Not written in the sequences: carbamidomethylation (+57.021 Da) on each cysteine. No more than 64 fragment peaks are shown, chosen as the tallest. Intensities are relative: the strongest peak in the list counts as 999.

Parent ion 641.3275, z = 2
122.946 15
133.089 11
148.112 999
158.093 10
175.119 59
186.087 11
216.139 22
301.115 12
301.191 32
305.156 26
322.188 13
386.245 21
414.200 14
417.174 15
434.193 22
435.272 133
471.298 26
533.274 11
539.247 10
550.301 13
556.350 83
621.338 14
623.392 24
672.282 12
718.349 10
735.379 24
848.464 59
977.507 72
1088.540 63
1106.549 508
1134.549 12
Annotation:
y1 +R 175.12
y2 +F 322.19
y3 +L 435.27
y4 +D 550.30
y5 +A 621.34
y6 +N 735.38
y7 +L 848.46
y8 +E 977.51
y9 +E 1106.55
b3 +(+28.03)-FEE 434.19
y1-17 158.09
y4-17 533.27
y6-17 718.35
y9-18 1088.54
a1 148.11
int(NA) 186.09
int(NAD) 301.12
int(LNAD) 414.20
Candidates, best first:
#1 (+28.03)-FEELNADLFR: 90%
Molecular formula: C59H88N14O18; Error: +0.3 ppm; Matched intensity: 87%; Cleavages seen: 9 of 9; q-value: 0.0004; Measured neutral mass: 1280.640 Da; Stretches of unproven order: none

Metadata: The sample originates from Mus musculus. The protein sample was treated with trypsin for digestion. Measured on LTQ Orbitrap (HCD).